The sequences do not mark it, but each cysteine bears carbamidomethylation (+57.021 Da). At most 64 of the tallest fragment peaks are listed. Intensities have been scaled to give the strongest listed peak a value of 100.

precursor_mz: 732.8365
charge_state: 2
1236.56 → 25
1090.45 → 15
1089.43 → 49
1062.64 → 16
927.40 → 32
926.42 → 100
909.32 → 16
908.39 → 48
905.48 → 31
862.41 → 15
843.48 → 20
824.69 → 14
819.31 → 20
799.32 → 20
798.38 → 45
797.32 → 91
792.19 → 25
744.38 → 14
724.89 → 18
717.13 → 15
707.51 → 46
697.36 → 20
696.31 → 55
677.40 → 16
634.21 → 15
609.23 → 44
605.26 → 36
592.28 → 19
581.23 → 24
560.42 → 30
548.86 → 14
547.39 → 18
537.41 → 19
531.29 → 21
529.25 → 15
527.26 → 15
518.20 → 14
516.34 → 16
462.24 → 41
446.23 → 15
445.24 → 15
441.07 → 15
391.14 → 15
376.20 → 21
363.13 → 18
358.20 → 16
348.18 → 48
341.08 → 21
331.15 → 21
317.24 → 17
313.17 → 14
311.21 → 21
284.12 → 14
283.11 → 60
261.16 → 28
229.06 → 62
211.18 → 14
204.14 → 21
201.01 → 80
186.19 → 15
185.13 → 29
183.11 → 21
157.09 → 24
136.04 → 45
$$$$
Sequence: EVFYETSFNSGGK 0.99
Chemical formula: C66H93N15O23 | Theoretical neutral mass: 1463.6569 Da | Mass error: +1.1 ppm | Explained intensity: 51% | Backbone bonds with an ion: 9 of 12 | Species: Trichodesmium erythraeum | Order not shown by the fragments: E1-V2, N9-S10, G12-K13
Fragment matches: {"y9": 926.42, "y8": 797.32, "a2": 201.01, "b2": 229.06, "y7": 696.31, "y10": 1089.43, "y4 or a3": 348.18, "y8 M+1": 798.38, "Imm-Y": 136.04, "y6": 609.23, "y5": 462.24, "y9 M+1": 927.40, "y3": 261.16, "y11": 1236.56, "y2": 204.14, "y4-17": 331.15, "b3": 376.20, "y7 M+1": 697.36, "y6-17": 592.28, "b3-18": 358.20, "y5-17": 445.24, "y10 M+1": 1090.45, "b2-18": 211.18}

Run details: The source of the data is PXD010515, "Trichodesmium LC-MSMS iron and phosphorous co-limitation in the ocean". The sample analysed here came from Trichodesmium erythraeum IMS101. Conditions of this sample: strain: IMS101. Proteins were proteolysed with trypsin. MS/MS acquired on Orbitrap Fusion. Fragment m/z values are accurate only to about 0.5.